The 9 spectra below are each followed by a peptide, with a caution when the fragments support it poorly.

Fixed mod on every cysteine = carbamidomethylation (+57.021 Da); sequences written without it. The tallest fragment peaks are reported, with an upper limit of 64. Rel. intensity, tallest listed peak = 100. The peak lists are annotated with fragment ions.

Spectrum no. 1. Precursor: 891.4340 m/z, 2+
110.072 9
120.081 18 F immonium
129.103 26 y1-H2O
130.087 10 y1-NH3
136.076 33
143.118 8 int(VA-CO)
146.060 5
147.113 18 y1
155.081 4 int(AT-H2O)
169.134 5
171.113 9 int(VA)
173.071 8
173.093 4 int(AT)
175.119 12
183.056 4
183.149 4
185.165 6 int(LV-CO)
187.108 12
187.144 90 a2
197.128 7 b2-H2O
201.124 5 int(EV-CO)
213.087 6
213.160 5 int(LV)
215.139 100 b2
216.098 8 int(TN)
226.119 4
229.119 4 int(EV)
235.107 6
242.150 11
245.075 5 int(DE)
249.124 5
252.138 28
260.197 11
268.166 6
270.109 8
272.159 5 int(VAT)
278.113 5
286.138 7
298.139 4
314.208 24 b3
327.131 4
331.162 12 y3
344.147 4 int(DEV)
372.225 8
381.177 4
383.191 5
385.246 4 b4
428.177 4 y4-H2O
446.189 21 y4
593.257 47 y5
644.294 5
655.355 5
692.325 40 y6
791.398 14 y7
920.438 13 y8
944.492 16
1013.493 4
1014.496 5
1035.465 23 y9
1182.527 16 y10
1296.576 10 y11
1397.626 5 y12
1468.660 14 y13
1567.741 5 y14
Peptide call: TLVATNFDEVVFDN(-nh3)SK
Probability: 75%

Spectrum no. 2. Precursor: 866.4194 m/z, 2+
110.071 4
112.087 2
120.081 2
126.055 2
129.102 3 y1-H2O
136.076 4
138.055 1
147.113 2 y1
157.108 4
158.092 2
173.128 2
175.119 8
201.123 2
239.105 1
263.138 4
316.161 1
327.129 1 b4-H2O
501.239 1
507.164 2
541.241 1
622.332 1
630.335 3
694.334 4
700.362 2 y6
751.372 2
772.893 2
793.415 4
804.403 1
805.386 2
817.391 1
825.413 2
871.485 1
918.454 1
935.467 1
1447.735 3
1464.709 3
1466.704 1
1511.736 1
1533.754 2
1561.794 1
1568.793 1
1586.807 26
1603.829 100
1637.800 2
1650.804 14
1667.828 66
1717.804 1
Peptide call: ADGTVTSIDATPNLDNK
Probability: 60%
Alternatives: YGNTGCRRTYLSQR (prob. 15%)

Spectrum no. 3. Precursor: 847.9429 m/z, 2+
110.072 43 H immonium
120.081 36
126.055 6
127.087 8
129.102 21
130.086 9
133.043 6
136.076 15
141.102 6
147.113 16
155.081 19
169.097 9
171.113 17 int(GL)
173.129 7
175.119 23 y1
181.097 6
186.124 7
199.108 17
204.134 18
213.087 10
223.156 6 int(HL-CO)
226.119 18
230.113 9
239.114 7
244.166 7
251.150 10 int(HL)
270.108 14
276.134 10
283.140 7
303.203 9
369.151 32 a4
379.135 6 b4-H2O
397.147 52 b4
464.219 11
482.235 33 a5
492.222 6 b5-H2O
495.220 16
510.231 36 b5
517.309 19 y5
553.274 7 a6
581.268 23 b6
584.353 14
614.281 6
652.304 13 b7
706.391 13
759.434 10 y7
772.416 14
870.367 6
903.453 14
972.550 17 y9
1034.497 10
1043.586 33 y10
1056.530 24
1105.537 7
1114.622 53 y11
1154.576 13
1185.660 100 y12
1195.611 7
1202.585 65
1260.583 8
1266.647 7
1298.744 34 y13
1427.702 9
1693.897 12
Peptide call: SGDHLAAANVLEGLATR
Probability: 99%

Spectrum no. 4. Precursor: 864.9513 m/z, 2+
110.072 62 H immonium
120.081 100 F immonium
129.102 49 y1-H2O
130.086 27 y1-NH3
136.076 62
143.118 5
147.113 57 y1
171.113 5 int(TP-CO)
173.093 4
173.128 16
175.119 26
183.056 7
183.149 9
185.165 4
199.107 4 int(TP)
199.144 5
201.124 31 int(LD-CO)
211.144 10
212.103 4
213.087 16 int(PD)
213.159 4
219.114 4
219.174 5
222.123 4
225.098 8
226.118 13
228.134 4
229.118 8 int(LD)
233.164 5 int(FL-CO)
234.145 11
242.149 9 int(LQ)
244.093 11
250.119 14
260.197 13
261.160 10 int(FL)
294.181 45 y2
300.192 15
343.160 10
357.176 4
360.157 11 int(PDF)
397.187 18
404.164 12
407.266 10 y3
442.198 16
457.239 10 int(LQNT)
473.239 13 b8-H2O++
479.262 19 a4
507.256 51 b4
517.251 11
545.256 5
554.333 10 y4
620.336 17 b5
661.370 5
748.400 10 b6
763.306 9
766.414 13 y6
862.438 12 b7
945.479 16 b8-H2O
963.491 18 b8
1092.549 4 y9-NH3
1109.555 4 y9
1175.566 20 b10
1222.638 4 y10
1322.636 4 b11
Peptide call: (fo)-LLDHLQNTPDFLFK
Probability: 80%

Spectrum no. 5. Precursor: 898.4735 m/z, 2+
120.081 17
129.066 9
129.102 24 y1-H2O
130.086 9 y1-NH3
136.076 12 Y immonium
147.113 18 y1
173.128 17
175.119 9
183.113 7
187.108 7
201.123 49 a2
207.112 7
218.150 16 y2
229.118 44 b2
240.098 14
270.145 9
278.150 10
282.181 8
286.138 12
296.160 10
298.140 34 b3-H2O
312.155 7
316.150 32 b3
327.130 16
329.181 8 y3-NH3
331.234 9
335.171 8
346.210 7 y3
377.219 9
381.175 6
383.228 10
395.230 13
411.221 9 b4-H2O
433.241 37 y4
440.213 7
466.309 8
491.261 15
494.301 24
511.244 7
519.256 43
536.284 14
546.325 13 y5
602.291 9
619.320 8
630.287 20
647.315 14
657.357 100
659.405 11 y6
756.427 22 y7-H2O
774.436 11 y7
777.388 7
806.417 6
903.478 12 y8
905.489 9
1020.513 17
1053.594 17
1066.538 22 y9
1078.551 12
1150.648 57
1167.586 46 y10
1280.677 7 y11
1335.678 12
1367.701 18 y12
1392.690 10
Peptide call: VESLSLTYEDLLSQAK
Probability: 99%

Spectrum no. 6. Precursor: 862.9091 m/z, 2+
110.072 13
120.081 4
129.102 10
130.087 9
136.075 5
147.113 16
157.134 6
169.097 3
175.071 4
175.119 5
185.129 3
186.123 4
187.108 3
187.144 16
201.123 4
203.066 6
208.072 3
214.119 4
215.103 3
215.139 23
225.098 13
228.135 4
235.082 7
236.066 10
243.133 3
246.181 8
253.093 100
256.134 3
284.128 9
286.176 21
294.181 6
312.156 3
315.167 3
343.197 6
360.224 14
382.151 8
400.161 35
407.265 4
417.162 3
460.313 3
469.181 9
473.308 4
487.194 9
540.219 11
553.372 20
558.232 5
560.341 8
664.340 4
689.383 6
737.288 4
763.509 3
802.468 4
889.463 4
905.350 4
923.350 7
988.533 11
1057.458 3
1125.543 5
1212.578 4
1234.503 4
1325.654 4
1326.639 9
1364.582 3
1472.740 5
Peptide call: none found

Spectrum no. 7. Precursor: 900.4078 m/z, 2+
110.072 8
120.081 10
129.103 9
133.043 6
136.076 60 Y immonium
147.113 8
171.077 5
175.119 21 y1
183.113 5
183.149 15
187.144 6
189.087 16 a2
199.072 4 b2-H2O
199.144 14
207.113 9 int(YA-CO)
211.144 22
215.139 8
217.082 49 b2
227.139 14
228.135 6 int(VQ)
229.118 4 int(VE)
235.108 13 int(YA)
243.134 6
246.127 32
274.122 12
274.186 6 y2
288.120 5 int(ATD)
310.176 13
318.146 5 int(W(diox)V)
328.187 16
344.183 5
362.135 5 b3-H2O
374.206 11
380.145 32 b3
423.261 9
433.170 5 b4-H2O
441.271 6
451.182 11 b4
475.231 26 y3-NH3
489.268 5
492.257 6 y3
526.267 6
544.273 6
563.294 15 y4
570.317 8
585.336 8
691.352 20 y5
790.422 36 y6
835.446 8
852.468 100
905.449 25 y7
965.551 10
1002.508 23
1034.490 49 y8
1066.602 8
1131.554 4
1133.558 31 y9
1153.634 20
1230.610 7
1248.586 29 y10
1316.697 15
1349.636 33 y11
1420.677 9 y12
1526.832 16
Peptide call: SEYATDVEDVQAW(diox)VR
Probability: 90%

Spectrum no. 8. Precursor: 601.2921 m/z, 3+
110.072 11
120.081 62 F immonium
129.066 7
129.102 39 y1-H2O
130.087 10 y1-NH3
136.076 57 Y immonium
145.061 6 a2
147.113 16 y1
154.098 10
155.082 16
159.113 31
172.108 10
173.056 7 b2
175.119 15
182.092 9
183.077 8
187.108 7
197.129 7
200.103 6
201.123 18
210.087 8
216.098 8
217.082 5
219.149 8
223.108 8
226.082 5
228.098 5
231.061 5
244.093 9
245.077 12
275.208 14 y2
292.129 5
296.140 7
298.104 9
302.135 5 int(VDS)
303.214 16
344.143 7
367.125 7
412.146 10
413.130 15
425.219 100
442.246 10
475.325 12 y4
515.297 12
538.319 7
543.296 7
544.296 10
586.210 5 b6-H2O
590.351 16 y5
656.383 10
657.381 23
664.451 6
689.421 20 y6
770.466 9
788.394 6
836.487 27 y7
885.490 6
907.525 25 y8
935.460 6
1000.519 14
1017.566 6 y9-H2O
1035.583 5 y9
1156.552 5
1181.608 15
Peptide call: N(deam)GTNESYQAFVDSLKK
Probability: 95%

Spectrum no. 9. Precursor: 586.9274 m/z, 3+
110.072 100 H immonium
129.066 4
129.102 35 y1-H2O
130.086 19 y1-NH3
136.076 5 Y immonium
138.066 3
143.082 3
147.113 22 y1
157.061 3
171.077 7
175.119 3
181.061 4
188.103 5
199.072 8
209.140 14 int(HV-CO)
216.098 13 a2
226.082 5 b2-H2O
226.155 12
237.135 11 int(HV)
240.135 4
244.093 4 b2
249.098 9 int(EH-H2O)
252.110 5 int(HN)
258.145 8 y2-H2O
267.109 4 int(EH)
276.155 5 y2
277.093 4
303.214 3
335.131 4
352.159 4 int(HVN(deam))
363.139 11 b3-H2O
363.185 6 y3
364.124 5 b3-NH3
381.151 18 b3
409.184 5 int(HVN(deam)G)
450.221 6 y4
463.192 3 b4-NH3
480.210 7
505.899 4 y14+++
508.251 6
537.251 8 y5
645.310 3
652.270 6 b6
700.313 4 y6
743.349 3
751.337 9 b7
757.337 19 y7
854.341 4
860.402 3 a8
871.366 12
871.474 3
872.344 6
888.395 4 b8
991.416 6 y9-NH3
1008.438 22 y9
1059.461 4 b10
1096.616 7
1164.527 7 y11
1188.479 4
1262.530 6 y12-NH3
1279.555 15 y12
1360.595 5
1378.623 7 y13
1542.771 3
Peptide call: NEHVN(deam)GVHNGYSSSEK
Probability: 98%

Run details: Species listed for the study: Spodoptera frugiperda and Trichoplusia ni. The proteins had been digested by trypsin. Fragments with a clear isotope pattern were recalculated as singly charged ions.